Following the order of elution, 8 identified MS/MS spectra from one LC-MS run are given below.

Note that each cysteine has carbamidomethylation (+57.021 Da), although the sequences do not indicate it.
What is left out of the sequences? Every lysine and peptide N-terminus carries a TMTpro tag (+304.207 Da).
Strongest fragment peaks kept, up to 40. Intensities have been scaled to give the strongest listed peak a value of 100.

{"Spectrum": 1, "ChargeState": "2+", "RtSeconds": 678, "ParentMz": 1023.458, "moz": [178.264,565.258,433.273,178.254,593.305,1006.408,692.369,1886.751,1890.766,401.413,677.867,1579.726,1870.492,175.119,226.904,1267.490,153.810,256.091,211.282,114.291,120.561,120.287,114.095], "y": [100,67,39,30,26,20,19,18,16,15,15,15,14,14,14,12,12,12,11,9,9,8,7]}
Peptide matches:
1. QCVSEDQQSDSESSR - strong, 90%
Molecular formula: C72[13C]7H129N23[15N]2O36S; Species: Mus musculus; Order taken from the database: E5-D10, S11-S14
Peak assignments:
175.119 y1
565.258 y5
1267.490 y11
433.273 b1
593.305 b2
692.369 b3
1006.408 y9-NH3

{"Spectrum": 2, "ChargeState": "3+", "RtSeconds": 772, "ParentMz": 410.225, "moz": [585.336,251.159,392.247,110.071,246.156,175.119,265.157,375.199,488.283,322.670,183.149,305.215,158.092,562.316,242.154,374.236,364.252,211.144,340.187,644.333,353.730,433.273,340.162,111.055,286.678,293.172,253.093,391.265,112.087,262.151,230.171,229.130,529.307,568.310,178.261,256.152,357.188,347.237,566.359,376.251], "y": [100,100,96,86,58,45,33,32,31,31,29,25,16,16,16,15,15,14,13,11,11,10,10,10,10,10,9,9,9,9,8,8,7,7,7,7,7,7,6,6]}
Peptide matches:
1. SHDPIEAR - very strong, 99%
Molecular formula: C46[13C]7H86N14[15N]2O17; Species: Mus musculus; Order taken from the database: none
Peak assignments:
175.119 y1
246.156 y2
375.199 y3
488.283 y4
585.336 y5
293.172 y5++
392.247 b1
529.307 b2
265.157 b2++
644.333 b3
322.670 b3++
158.092 y1-NH3
229.130 y2-NH3
357.188 y3-H2O
568.310 y5-NH3
256.152 b2-H2O++
364.252 a1
183.149 internal-PI-CO
211.144 internal-PI
253.093 internal-HD
340.187 internal-PIE
110.071 immonium H
112.087 immonium R-NH3
305.215 whole tag

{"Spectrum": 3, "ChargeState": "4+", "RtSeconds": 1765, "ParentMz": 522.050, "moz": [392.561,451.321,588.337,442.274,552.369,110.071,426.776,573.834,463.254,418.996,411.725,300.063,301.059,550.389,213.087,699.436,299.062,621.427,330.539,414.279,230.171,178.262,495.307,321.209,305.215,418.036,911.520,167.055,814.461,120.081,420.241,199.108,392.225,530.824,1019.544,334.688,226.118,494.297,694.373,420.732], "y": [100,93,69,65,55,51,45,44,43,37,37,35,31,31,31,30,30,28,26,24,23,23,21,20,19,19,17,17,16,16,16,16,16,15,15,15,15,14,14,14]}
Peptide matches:
1. HPEATVPQYHAVK - very strong, 99%
Molecular formula: C83[13C]14H151N21[15N]4O25; Species: Mus musculus; Order taken from the database: P2-E3, A4-T5, P7-H10
Peak assignments:
451.321 y1
550.389 y2
621.427 y3
573.834 y7++
442.274 b1
334.688 b3++
420.732 b5++
411.725 b5-H2O++
414.279 a1
110.071 immonium H
305.215 whole tag

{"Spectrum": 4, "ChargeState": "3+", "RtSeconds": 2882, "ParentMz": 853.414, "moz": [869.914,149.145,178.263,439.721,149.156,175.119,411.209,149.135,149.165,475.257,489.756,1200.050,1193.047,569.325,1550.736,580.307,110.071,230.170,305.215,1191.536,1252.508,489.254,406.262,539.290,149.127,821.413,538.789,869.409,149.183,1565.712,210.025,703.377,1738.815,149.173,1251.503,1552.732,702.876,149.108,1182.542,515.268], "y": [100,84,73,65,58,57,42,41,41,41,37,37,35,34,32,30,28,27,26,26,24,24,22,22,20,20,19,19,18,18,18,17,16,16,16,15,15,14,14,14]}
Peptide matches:
1. TYHDGVVTINMMCAESNRR - strong, 90%
Molecular formula: C99[13C]7H173N31[15N]2O34S3; Species: Mus musculus; Order taken from the database: H3-D4, T8-N10, M11-R18
Peak assignments:
175.119 y1
869.409 y15++
406.262 b1
569.325 b2
821.413 b4
411.209 b4++
439.721 b5++
489.254 b6++
538.789 b7++
702.876 b10++
515.268 y4-NH3
1251.503 y10-NH3
580.307 b8-H2O++
110.071 immonium H
305.215 whole tag
539.290 b7++ iso1
703.377 b10++ iso1
1252.508 y10-NH3 iso1

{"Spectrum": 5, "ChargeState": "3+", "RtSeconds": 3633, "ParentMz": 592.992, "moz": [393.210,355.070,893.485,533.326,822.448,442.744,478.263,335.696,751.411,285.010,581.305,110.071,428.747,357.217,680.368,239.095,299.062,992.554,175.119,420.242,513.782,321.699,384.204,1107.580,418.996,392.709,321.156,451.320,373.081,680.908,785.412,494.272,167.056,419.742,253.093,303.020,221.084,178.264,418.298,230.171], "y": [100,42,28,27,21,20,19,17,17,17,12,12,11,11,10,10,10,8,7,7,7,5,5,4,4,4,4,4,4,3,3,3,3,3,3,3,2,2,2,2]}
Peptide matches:
1. LDHDVAAAVSGVYR - very strong, 99%
Molecular formula: C72[13C]7H126N20[15N]2O24; Species: Mus musculus; Order taken from the database: G11-Y13
Peak assignments:
175.119 y1
494.272 y4
581.305 y5
680.368 y6
751.411 y7
822.448 y8
893.485 y9
992.554 y10
1107.580 y11
418.298 b1
533.326 b2
335.696 b3++
785.412 b4
393.210 b4++
442.744 b5++
478.263 b6++
513.782 b7++
321.156 y2-NH3
384.204 b4-H2O++
253.093 internal-DH
110.071 immonium H

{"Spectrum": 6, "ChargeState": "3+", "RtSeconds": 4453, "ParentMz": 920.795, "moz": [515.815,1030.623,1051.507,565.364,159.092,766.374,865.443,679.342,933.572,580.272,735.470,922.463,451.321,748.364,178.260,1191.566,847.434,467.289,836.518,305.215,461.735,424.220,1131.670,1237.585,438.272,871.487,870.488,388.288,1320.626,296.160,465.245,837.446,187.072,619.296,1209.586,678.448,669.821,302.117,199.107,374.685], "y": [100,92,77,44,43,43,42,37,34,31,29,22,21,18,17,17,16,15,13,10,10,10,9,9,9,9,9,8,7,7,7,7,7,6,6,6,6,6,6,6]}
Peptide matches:
1. CDVSVGEWTMCTPPTGINK - very strong, 99%
Molecular formula: C106[13C]14H192N26[15N]4O37S3; Order taken from the database: T9-C11
Peak assignments:
451.321 y1
565.364 y2
678.448 y3
735.470 y4
836.518 y5
933.572 y6
467.289 y6++
1030.623 y7
515.815 y7++
1131.670 y8
465.245 b1
580.272 b2
679.342 b3
766.374 b4
865.443 b5
922.463 b6
1051.507 b7
1237.585 b8
748.364 b4-H2O
847.434 b5-H2O
1320.626 b9-H2O
837.446 a5
1209.586 a8
187.072 internal-GE
199.107 internal-TP
296.160 internal-TPP
159.092 immonium W
305.215 whole tag

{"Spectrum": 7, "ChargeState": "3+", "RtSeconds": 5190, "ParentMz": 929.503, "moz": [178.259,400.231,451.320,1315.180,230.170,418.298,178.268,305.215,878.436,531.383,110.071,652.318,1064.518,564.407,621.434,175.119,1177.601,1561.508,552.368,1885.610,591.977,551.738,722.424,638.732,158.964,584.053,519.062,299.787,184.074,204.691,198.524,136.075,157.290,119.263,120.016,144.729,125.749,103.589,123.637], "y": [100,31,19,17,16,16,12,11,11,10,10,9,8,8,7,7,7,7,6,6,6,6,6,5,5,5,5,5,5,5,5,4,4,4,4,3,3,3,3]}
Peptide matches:
1. IIVDDDDSKIWSLYDAGPR - strong, 90%
Molecular formula: C113[13C]14H198N26[15N]4O39; Species: Mus musculus; Order taken from the database: V3-S8, K9-I10, S12-D15, A16-P18
Peak assignments:
175.119 y1
400.231 y4
878.436 y8
1064.518 y9
418.298 b1
531.383 b2
1177.601 b8
136.075 immonium Y
305.215 whole tag

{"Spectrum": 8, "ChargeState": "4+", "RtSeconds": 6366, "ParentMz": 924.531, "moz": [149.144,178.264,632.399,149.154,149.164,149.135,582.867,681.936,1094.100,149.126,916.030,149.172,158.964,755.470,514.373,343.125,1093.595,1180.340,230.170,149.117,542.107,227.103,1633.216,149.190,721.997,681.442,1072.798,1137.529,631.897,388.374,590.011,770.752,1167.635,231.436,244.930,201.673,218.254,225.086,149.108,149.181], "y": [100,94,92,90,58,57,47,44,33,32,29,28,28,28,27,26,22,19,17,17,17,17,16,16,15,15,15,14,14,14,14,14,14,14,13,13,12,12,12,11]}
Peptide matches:
1. IKNEAVVFPEEPEVSEDLKDLILR - strong, 90%
Molecular formula: C149[13C]21H279N33[15N]6O50; Species: Mus musculus; Order taken from the database: I1-A5, P9-E11, P12-D20, L21-R24
Peak assignments:
514.373 y4
916.030 y13++
1093.595 y16++
582.867 b5++
632.399 b6++
681.936 b7++
755.470 b8++
1094.100 y16++ iso1

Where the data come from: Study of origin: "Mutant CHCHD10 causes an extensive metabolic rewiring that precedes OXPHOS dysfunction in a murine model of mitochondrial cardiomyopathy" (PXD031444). Taxonomy: Mus musculus. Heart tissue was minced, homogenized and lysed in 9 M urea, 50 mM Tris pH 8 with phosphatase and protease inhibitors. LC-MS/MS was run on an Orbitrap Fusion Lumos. Sample conditions: material: heart. Proteolysis: trypsin. MS/MS on Orbitrap Fusion Lumos, fragmentation by HCD.